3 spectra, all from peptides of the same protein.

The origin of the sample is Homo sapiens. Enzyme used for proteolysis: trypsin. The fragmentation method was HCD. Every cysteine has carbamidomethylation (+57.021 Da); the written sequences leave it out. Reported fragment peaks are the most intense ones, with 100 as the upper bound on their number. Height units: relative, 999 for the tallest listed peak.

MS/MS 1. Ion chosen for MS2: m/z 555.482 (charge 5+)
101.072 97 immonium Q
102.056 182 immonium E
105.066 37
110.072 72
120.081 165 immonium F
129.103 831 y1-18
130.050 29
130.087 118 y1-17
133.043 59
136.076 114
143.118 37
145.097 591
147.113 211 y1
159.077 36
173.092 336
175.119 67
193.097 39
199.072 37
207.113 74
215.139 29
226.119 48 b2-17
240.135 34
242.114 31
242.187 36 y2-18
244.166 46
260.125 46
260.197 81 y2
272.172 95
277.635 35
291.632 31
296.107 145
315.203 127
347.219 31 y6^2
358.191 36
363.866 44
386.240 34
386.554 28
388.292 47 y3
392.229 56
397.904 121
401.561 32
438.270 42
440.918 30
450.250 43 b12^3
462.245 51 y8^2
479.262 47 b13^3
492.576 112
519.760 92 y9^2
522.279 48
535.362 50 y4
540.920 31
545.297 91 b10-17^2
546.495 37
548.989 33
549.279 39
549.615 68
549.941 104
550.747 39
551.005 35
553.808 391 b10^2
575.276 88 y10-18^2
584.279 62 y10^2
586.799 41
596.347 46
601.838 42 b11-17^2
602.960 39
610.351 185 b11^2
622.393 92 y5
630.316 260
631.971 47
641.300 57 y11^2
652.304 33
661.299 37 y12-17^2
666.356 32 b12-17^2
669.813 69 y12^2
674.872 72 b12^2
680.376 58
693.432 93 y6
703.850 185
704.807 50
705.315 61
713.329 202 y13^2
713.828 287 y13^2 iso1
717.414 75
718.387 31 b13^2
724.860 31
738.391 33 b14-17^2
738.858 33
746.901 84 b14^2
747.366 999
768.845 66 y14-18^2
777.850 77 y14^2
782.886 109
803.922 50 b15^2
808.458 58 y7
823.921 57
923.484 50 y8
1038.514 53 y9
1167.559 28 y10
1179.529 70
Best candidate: KNQKNKPGPNIESGNEDDDASFKIK - very strong, 99%

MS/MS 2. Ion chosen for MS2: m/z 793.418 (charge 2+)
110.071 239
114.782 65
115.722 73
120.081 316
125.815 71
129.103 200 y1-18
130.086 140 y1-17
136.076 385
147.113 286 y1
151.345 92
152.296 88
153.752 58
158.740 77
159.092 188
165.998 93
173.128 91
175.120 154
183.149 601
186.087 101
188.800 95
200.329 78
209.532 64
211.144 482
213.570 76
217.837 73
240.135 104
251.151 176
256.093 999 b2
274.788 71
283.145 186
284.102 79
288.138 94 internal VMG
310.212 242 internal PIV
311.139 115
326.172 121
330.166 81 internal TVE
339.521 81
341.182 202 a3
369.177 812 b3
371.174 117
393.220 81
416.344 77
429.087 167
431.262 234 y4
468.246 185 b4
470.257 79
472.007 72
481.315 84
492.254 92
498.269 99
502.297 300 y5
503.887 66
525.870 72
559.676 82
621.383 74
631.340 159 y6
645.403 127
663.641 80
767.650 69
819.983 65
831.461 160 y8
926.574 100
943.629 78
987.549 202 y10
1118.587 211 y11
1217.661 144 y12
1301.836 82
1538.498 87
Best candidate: [Carbamyl]-DPIVMGVTVEAGQVK - very strong, 99%

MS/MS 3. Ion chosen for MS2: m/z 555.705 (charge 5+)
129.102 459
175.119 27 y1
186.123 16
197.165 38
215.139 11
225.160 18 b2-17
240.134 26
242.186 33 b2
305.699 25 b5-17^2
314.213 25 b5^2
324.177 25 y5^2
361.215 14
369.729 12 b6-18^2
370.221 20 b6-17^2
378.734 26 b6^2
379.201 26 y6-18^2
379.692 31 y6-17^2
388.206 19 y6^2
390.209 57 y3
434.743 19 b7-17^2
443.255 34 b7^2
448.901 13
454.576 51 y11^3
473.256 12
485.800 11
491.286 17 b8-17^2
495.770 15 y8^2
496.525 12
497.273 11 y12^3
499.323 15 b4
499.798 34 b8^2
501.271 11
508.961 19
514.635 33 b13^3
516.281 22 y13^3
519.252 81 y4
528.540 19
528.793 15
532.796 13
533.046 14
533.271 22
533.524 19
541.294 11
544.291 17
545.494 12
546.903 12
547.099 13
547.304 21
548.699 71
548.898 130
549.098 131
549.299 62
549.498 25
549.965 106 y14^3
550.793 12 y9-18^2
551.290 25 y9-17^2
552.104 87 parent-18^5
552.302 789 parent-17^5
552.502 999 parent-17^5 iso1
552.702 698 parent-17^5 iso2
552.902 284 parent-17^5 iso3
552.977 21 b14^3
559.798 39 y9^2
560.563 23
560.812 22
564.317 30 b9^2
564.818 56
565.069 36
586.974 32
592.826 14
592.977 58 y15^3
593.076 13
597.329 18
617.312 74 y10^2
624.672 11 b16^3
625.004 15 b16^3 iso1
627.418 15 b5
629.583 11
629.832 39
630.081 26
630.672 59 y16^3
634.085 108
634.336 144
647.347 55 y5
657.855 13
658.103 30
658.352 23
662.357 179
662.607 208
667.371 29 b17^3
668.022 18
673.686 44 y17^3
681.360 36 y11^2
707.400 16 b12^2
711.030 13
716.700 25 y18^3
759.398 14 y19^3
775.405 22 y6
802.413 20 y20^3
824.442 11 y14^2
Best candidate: KLKEKEELETGKKDQSKQKESQR - very strong, 99%

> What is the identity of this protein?
Eukaryotic translation initiation factor 5B (EIF5B, O60841).

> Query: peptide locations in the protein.
KNQKNKPGPNIESGNEDDDASFKIK (202-226), KLKEKEELETGKKDQSKQKESQR (252-274), DPIVMGVTVEAGQVK (1106-1120).

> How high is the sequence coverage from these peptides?
Coverage: 63 of 1220 residues, 5%.